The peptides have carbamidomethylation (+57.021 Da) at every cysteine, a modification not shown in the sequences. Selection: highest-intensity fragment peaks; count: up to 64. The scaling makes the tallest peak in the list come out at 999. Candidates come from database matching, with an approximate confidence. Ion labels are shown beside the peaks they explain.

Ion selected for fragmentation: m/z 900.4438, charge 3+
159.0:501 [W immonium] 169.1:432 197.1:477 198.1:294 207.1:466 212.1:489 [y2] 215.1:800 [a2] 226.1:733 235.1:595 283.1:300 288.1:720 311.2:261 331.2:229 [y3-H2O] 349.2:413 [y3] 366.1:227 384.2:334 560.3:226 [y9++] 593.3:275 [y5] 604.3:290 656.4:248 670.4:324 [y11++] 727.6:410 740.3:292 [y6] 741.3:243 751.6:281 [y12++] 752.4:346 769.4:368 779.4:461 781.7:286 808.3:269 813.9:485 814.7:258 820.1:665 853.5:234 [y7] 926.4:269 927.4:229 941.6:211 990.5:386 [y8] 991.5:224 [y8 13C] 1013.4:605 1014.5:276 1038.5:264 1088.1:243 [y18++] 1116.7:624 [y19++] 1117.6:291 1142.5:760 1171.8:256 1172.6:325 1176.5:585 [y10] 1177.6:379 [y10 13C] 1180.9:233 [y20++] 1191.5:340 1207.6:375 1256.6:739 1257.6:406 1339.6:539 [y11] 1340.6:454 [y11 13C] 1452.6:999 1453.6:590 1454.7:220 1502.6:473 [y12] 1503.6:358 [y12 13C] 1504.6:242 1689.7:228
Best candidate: ELPQGTSGQLWYYGEHLFMLHGK(+8) (near certain, 99%)
Modified residues: a heavy SILAC label on K23
Elemental formula: C119[13C]6H179N29[15N]2O34S
Precursor error: +0.1 ppm
Intensity explained: 34%
Cleavages seen: 13 of 22
Species: Homo sapiens
Precursor neutral mass: 2698.310 Da
Order not shown by the fragments: E1-P3, T6-W11, M19-L20, G22-K23

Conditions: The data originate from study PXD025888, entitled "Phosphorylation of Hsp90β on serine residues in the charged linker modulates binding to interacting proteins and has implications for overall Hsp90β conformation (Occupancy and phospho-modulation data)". Origin (species): Homo sapiens. The mass spectrometer used for acquisition was Orbitrap Fusion. Fragment tolerance: 0.5 m/z.